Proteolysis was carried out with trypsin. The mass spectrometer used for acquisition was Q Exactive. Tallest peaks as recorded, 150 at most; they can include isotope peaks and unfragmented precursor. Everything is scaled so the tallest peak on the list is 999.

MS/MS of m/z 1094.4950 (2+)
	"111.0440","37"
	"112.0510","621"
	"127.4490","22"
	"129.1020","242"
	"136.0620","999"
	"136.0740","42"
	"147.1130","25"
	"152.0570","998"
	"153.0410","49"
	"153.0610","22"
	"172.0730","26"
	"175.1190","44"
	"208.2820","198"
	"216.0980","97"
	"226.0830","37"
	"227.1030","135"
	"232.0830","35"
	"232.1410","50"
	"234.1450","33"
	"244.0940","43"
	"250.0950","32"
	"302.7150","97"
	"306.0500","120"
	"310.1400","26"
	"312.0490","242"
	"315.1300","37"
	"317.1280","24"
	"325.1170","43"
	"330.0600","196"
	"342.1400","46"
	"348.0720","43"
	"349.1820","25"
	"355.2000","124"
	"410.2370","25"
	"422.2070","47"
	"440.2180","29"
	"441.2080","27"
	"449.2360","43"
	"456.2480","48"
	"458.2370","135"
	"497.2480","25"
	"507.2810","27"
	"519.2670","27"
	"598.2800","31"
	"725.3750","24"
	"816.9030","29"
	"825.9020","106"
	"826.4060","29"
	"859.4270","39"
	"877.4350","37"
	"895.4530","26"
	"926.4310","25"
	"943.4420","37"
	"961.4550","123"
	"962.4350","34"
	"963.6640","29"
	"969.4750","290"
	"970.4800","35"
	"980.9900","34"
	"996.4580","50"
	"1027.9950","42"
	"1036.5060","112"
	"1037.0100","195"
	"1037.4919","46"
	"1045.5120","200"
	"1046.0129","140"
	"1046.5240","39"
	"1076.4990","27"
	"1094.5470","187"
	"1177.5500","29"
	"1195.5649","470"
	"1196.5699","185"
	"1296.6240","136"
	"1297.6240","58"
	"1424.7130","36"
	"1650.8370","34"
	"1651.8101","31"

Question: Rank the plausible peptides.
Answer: ENLT[Phospho]PEKTPEPASQQPEGR
Confidence in the match: very high, 99%
Alternatives: none close

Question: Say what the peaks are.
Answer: 175.1190: y1 | 216.0980: a2 | 226.0830: b2-H2O | 232.1410: y2 | 244.0940: b2 | 355.2000: int. PEK | 440.2180: b4-H3PO4 | 441.2080: y4-NH3 | 456.2480: int. PEKT | 458.2370: y4 | 598.2800: y11^2 | 816.9030: b15-H3PO4^2 | 825.9020: y15^2 | 826.4060: y15^2+i | 895.4530: b8-H3PO4 | 969.4750: y9 | 970.4800: y9+i | 980.9900: y18-H3PO4^2 | 1045.5120: precursor-H3PO4^2 | 1046.0129: precursor-H3PO4^2+i | 1177.5500: y11-H2O | 1195.5649: y11 | 1196.5699: y11+i | 1296.6240: y12 | 1297.6240: y12+i | 1424.7130: y13 | 1650.8370: y15